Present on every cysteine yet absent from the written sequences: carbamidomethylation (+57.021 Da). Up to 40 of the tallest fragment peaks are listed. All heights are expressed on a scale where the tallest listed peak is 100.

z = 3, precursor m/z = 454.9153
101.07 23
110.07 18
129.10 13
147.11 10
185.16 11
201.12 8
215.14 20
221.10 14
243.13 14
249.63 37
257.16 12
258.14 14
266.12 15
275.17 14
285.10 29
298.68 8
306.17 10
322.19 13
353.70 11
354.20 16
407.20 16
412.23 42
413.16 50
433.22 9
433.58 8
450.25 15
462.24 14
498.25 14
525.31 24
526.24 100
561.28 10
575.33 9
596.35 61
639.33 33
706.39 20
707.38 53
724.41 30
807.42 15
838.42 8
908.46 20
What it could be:
1. M[+15.9949]HQLLQALHQK	99%
Modified residues: oxidation on M1 | Monoisotopic mass: 1361.7238 Da | Matched intensity: 77% | Bond coverage: 9 of 10 | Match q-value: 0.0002 | Order not shown by the fragments: M1-H2
Annotated peaks: 526.24 (b4), 596.35 (y5), 707.38 (y6-NH3), 413.16 (b3), 412.23 (y3), 639.33 (b5), 724.41 (y6), 285.10 (b2), 525.31 (y4), 101.07 (Q immonium), 110.07 (H immonium), 354.20 (y6-NH3^2), 266.12 (int(HQ)), 450.25 (int(QALH)), 258.14 (y2-NH3), 221.10 (b2-CH4SO), 498.25 (a4), 275.17 (y2), 462.24 (b4-CH4SO), 322.19 (int(ALH)), 129.10 (y1-H2O), 257.16 (y2-H2O), 147.11 (y1), 575.33 (b5-CH4SO), 298.68 (y5^2), 838.42 (b7), 433.58 (prec-CH4SO^3)

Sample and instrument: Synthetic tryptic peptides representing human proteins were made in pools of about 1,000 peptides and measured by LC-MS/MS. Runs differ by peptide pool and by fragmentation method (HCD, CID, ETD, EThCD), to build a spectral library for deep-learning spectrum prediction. Conditions of this sample: run type: standard; material: synthetic tryptic peptide pool. Recorded with HCD fragmentation (instrument: Orbitrap Fusion ETD). Material: synthetic peptides.